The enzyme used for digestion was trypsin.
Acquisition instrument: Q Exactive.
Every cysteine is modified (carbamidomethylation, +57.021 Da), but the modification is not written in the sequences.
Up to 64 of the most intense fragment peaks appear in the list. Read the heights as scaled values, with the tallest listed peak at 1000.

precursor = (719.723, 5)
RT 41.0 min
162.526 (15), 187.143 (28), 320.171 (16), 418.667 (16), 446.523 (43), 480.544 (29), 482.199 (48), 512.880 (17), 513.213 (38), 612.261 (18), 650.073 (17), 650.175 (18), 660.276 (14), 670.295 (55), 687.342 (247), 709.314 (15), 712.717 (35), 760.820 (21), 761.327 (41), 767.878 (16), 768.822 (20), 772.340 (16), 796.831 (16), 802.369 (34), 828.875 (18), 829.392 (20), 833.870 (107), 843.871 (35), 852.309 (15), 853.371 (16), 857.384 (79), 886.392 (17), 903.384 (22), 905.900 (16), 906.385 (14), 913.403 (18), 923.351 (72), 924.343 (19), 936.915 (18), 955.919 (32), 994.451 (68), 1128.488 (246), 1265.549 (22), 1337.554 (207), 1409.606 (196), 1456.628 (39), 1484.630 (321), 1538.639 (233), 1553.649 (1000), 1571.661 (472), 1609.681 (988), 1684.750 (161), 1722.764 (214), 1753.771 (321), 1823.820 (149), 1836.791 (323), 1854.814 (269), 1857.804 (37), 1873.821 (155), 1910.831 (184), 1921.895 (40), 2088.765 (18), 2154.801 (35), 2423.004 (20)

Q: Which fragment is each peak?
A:
* 687.342 = y(6)
* 802.369 = y(7) +D
* 1128.488 = y(10) +PND
* 1265.549 = y(11) +H
* 1409.606 = y(13) +GS
* 1538.639 = y(14) +E
* 1609.681 = y(15) +A
* 1722.764 = y(16) +I
* 1823.820 = y(17) +T
* 1910.831 = y(18) +S
* 955.919 = y(18)(2+)
* 913.403 = y(25)(3+)
* 320.171 = b(2) +YR
* 857.384 = b(7)
* 994.451 = b(8) +H
* 612.261 = b(10)(2+) +ND
* 1337.554 = b(11) +N
* 446.523 = b(11)(3+)
* 1484.630 = b(12) +F
* 1571.661 = b(13) +S
* 1684.750 = b(14) +L
* 886.392 = b(15)(2+) +S
* 936.915 = b(16)(2+) +T
* 760.820 = y(14)-18(2+)
* 796.831 = y(15)-17(2+)
* 853.371 = y(16)-17(2+)
* 660.276 = b(11)-18(2+)
* 1553.649 = b(13)-18
* 833.870 = b(14)-18(2+)
* 1753.771 = b(15)-18
* 1854.814 = b(16)-18
* 829.392 = a(7)
* 1456.628 = a(12)

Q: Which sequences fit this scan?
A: YRPSSEHHNDNFSLSTIAEGSHPNDDPNSQNK
Assignment confidence: 0.99

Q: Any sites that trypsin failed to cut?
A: None.

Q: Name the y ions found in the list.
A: y6, y7, y10, y11, y13, y14, y15, y16, y17, y18 and y25.

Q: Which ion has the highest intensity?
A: At m/z 1553.649: b(13)-18, corresponding to the first 13 residues (YRPSSEHHNDNFS), charge 1+ after loss of water.

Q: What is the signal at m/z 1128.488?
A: m/z 1128.488 = y(10); the last 10 residues (PNDDPNSQNK), charge 1+.